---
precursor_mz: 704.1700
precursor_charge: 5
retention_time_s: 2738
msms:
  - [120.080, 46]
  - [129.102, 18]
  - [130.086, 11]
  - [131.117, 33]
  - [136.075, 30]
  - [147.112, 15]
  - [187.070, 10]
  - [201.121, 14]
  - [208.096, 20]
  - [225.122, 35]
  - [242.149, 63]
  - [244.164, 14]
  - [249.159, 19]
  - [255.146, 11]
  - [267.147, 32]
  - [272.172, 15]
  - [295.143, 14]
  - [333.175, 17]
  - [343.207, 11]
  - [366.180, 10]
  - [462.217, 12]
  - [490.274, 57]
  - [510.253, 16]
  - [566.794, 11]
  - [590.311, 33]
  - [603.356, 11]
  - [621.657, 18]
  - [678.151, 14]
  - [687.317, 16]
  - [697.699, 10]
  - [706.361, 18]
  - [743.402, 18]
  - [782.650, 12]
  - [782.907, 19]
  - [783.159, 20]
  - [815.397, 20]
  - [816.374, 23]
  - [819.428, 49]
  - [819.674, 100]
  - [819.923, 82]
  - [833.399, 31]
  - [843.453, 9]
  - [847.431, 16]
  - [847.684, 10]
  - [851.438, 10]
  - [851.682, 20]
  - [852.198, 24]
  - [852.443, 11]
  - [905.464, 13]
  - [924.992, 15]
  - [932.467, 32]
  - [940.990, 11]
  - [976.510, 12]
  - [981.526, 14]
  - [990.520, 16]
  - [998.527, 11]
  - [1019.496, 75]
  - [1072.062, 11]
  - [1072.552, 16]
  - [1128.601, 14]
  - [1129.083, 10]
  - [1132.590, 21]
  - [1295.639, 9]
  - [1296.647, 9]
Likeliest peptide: IQFFAIEIARNREGYNKAVYISVQDKEGEK as its M+1 isotope, probability 0.80; or IQFFAIEIARN[Deamidated]REGYNKAVYISVQDKEGEK, probability 0.10
Peak identities for the leading candidate: y1 147.112, y3 333.175, y4 462.217, y5 590.311, y7 833.399, y8 932.467, y9 1019.496, y9^2 510.253, y10 1132.590, y10^2 566.794, y11 1295.639, b2 242.149, y1-18 129.102, y1-17 130.086, y7-17 816.374, b2-17 225.122, int FFA 366.180, Imm-F 120.080, Imm-Y 136.075, y11 M+1 1296.647

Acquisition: The specimen is from Homo sapiens. Proteolysis was carried out with trypsin. Fragmentation | HCD.